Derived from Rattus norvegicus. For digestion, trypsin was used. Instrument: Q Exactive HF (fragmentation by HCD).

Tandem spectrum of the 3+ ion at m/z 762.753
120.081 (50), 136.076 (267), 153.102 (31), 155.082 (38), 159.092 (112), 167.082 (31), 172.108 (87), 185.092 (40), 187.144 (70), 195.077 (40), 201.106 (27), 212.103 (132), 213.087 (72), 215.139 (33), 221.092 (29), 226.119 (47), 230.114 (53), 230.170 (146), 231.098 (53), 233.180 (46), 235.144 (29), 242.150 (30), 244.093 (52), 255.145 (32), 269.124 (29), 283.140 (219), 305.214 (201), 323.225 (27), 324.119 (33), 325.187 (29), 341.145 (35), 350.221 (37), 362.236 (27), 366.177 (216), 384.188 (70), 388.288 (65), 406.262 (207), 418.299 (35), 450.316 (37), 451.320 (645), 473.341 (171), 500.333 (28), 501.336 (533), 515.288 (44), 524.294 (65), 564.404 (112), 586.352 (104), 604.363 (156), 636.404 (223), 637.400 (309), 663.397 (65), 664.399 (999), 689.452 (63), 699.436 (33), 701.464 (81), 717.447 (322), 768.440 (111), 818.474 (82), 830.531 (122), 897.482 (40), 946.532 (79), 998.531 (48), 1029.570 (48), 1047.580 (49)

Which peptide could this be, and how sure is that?
(tmtpro)-PVYPGQTLQTEMWK(tmtpro) (prob. 0.99)

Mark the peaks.
m/z 136.076: immonium Y
m/z 155.082: internal PG
m/z 159.092: immonium W
m/z 187.144: internal TL-CO
m/z 212.103: internal QT-H2O
m/z 213.087: internal TE-H2O
m/z 215.139: internal TL
m/z 230.114: internal QT
m/z 231.098: internal TE
m/z 242.150: internal LQ
m/z 283.140: internal PGQ
m/z 305.214: tag ion
m/z 384.188: internal PGQT
m/z 451.320: y1
m/z 473.341: a2
m/z 501.336: b2
m/z 636.404: a3
m/z 637.400: y2
m/z 664.399: b3
m/z 768.440: y3
m/z 818.474: b5
m/z 897.482: y4
m/z 946.532: b6
m/z 998.531: y5
m/z 1029.570: b7-H2O
m/z 1047.580: b7

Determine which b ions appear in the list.
b2, b3, b5, b6 and b7.